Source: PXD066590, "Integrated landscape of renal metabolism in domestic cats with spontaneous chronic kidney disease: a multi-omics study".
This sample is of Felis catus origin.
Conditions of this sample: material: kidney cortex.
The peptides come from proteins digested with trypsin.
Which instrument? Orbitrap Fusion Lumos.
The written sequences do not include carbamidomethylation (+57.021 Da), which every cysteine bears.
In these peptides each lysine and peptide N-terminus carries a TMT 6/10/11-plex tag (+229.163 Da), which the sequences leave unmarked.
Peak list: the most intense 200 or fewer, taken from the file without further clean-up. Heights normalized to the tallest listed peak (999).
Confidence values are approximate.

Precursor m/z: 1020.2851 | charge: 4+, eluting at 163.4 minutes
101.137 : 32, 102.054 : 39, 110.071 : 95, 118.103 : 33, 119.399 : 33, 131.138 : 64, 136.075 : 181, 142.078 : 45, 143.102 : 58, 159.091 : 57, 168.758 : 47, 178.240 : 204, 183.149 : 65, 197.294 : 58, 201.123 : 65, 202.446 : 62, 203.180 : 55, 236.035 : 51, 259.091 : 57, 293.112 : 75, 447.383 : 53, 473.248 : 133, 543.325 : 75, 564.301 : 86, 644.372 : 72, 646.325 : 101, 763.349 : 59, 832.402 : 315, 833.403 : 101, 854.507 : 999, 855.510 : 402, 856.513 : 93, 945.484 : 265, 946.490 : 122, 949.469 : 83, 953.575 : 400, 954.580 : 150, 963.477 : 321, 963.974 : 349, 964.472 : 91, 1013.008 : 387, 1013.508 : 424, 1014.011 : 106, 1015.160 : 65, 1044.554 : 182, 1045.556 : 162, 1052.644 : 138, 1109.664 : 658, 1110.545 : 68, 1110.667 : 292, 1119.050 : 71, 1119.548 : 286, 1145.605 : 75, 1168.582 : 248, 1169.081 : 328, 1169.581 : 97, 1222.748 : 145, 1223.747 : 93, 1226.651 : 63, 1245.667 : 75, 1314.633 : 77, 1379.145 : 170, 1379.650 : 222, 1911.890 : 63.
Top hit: TGEEWLVTVQDTEAHVPDVYEEVLGVVPITTLGPR (prob. 99%)
Molecular formula: C181[13C]4H290N43[15N]O59; Monoisotopic mass: 4077.1149 Da; Matched intensity: 85%; Bonds covered: 19 of 34; Precursor neutral mass: 4077.111 Da
What each peak is: imm E at 102.05, imm H at 110.07, reporter ion at 131.14, imm Y at 136.08, imm W at 159.09, internal-VT at 201.12, internal-EE at 259.09, internal-YE at 293.11, y5+ at 543.33, y6+ at 644.37, b4+ at 646.33, b5+ at 832.40, b5+ iso1 at 833.40, y8+ at 854.51, y8+ iso1 at 855.51, y8+ iso2 at 856.51, b6+ at 945.48, b6+ iso1 at 946.49, y9+ at 953.58, y9+ iso1 at 954.58, b15++ at 963.48, b15++ iso1 at 963.97, b15++ iso2 at 964.47, b16++ at 1013.01, b16++ iso1 at 1013.51, b16++ iso2 at 1014.01, b7+ at 1044.55, b7+ iso1 at 1045.56, y10+ at 1052.64, y11+ at 1109.66, b18-NH3++ at 1110.55, y11+ iso1 at 1110.67, b18++ at 1119.05, b8+ at 1145.61, b19++ at 1168.58, b19++ iso1 at 1169.08, b19++ iso2 at 1169.58, y12+ at 1222.75, y12+ iso1 at 1223.75, b9-H2O+ at 1226.65, y23++ at 1245.67, b21++ at 1314.63, b22++ at 1379.15, b22++ iso1 at 1379.65